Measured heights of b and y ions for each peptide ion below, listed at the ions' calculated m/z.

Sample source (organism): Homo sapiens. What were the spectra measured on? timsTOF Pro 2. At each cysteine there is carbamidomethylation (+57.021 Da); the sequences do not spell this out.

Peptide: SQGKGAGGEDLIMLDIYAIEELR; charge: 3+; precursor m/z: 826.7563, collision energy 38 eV
(288.203 3735) [y2], (401.214 6484) [b4], (417.246 4614) [y3], (444.196 9888) [b10^2],
(458.236 2856) [b5], (500.738 9009) [b11^2], (529.273 7910) [b6], (546.288 9121) [y4],
(557.280 6592) [b12^2], (586.294 3625) [b7], (622.801 2747) [b13^2], (659.372 6372) [y5],
(730.409 6924) [y6], (736.856 10000) [b15^2], (887.385 7251) [b10], (893.473 4504) [y7],
(1000.469 6812) [b11], (1006.557 2747) [y8], (1113.553 4065) [b12], (1121.584 4834) [y9],
(1234.668 6704) [y10], (1244.594 1428) [b13], (1365.708 5054) [y11], (1472.705 6592) [b15]

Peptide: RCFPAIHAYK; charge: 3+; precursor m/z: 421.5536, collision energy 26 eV
(232.607 6436) [b3^2], (310.176 3101) [y2], (316.182 5659) [y5^2], (317.139 2947) [b2],
(381.213 1705) [y3], (441.724 2404) [b7^2], (464.207 8838) [b3], (477.242 2559) [b8^2],
(518.272 5039) [y4], (561.260 2015) [b4], (631.356 1008) [y5], (632.297 10000) [b5],
(702.393 2791) [y6], (745.381 3721) [b6]

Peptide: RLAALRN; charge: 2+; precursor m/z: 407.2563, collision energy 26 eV
(270.192 6919) [b2], (341.230 3232) [b3], (402.246 1730) [y3], (412.267 4360) [b4],
(473.283 4736) [y4], (525.351 10000) [b5], (544.320 4963) [y5], (657.404 4661) [y6]

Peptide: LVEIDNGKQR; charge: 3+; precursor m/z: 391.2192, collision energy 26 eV
(303.178 10000) [y2], (359.186 5513) [y6^2], (431.272 8037) [y3], (480.249 934) [y8^2],
(488.294 5889) [y4], (602.337 7104) [y5], (717.364 3457) [y6], (830.448 934) [y7]

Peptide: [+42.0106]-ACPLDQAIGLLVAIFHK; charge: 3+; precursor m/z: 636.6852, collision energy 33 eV
(284.172 3804) [y2], (431.240 4648) [y3], (470.803 3381) [y8^2], (499.313 7744) [y9^2],
(615.361 1409) [y5], (714.430 10000) [y6], (827.514 7466) [y7], (940.598 6196) [y8],
(997.619 1409) [y9], (1110.703 6899) [y10], (1181.740 3804) [y11], (1424.826 4929) [y13]

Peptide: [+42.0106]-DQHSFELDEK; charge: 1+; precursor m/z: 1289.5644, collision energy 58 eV
(276.155 4885) [y2], (391.182 3865) [y3], (504.266 8408) [y4], (633.309 10000) [y5],
(786.305 1136) [b6], (899.389 2500) [b7], (1014.416 2727) [b8], (1143.459 1136) [b9]

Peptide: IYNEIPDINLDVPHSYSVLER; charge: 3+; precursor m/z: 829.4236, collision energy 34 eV
(277.155 2094) [b2], (304.162 2559) [y2], (391.198 4768) [b3], (417.246 4011) [y3],
(516.314 1337) [y4], (520.240 7207) [b4], (544.280 2559) [y9^2], (593.814 1628) [y10^2],
(603.346 581) [y5], (633.324 2441) [b5], (707.870 5815) [y12^2], (764.891 640) [y13^2],
(766.409 1628) [y6], (821.433 1221) [y14^2], (853.441 1221) [y7], (878.947 640) [y15^2],
(927.473 10000) [y16^2], (984.015 3257) [y17^2], (1048.537 4768) [y18^2], (1087.553 3081) [y9],
(1105.558 4827) [y19^2], (1186.621 2209) [y10], (1187.090 1744) [y20^2], (1301.648 1279) [y11],
(1414.733 1395) [y12]

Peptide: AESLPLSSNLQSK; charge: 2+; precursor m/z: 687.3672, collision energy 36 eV
(201.087 6353) [b2], (589.330 2825) [y5], (676.362 1177) [y6], (763.394 3530) [y7],
(876.479 9175) [y8], (973.531 10000) [y9]

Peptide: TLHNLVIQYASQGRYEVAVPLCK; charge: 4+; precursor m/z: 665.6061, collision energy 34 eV
(307.143 5156) [y2], (352.198 2947) [b3], (420.228 4841) [y3], (466.241 2316) [b4],
(517.280 10000) [y4], (579.325 5791) [b5], (646.345 3474) [y11^2], (678.393 4316) [b6],
(687.386 5581) [y6], (753.890 5156) [y13^2], (786.454 6104) [y7], (789.409 1263) [y14^2],
(791.477 4736) [b7], (870.941 4316) [y15^2], (915.497 2527) [y8], (919.536 2316) [b8],
(934.970 5054) [y16^2], (1022.534 1053) [b18^2], (1279.681 2527) [y22^2]

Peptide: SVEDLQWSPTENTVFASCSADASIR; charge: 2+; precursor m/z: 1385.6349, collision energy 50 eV
(375.235 1548) [y3], (431.177 7739) [b4], (446.272 6904) [y4], (544.261 8691) [b5],
(561.299 2976) [y5], (632.336 2976) [y6], (672.320 2739) [b6], (719.368 10000) [y7],
(858.399 4880) [b7], (879.399 1310) [y8], (945.431 3096) [b8], (966.431 3096) [y9],
(1184.536 2500) [y11], (1283.605 2739) [y12], (1384.653 2976) [y13], (1386.617 7617) [b12],
(1498.695 2620) [y14], (1586.733 2739) [b14]